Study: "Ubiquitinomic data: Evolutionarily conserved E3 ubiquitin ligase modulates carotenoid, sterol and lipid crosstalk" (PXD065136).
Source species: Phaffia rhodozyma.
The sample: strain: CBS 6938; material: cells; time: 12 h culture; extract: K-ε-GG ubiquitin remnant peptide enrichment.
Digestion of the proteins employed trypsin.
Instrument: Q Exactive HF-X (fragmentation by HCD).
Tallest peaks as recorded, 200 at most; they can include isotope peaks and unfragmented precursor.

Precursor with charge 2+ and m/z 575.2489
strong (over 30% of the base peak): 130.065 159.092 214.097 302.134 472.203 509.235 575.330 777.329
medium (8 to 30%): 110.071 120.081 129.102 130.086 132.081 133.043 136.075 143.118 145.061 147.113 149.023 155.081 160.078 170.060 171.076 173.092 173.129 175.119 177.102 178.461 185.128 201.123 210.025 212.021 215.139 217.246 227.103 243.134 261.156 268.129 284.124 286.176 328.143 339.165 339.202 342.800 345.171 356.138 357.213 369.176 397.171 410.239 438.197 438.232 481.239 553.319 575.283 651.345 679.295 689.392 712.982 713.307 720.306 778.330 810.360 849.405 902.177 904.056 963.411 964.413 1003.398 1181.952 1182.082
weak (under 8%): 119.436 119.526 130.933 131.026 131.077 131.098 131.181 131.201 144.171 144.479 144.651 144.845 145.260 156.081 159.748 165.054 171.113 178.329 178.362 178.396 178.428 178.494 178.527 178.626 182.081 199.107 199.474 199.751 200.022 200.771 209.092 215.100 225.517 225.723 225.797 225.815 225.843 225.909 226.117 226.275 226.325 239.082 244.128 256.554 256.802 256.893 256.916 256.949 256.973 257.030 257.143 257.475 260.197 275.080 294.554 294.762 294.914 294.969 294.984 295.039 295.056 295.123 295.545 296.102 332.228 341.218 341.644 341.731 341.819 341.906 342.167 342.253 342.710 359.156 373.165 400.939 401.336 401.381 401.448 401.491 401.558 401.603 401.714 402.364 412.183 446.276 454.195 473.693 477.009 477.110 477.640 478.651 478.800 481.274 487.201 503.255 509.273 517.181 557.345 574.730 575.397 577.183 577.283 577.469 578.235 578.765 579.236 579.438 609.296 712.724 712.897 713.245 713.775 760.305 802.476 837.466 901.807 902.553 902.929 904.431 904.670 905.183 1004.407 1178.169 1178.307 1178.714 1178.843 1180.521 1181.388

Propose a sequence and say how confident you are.
WWGGC(+57.02)NQNK
How sure: near certain

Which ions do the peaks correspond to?
| m/z | ion |
|---|---|
| 147.113 | y1 |
| 261.156 | y2 |
| 503.255 | y4 |
| 720.306 | y6 |
| 777.329 | y7 |
| 963.411 | y8 |
| 373.165 | b2 |
| 129.102 | y1-H2O |
| 130.086 | y1-NH3 |
| 244.128 | y2-NH3 |
| 760.305 | y7-NH3 |
| 473.693 | y8-NH3²⁺ |
| 345.171 | a2 |
| 133.043 | immonium C(cam) |
| 159.092 | immonium W |
| 778.330 | y7 isotope |
| 964.413 | y8 isotope |

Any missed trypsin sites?
No missed sites.